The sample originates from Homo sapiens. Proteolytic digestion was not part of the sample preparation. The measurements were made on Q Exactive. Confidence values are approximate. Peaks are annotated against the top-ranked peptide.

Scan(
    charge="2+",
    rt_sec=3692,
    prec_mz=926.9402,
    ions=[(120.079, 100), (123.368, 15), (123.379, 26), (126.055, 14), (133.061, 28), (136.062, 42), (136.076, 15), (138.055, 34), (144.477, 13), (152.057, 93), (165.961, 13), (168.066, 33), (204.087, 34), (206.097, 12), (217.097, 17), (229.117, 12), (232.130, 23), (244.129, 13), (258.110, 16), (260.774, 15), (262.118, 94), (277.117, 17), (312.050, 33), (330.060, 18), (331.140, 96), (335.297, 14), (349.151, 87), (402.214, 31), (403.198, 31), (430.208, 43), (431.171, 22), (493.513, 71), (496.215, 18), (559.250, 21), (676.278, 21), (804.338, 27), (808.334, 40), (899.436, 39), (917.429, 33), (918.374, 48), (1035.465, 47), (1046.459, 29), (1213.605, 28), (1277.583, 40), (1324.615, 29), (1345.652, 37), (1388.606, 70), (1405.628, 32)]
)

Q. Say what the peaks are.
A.
120.079: immonium F
133.061: y(1)
136.076: immonium Y
229.117: int. EV
232.130: y(2)
258.110: int. QE
262.118: b(2)
331.140: b(3)-18
349.151: b(3)
430.208: b(4)-18
559.250: b(5)-17
808.334: y(6)
918.374: y(7)-18
1035.465: y(8)
1277.583: y(10)
1345.652: b(11)
1388.606: y(11)-17
1405.628: y(11)

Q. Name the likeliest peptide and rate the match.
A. FNSVQELVQHYM[Oxidation]EVN (99%)

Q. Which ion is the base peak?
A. Ion immonium F is the peak at m/z 120.079: the immonium ion of phenylalanine.

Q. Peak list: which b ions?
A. b2, b3 and b11.

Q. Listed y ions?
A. y1, y2, y6, y8, y10 and y11.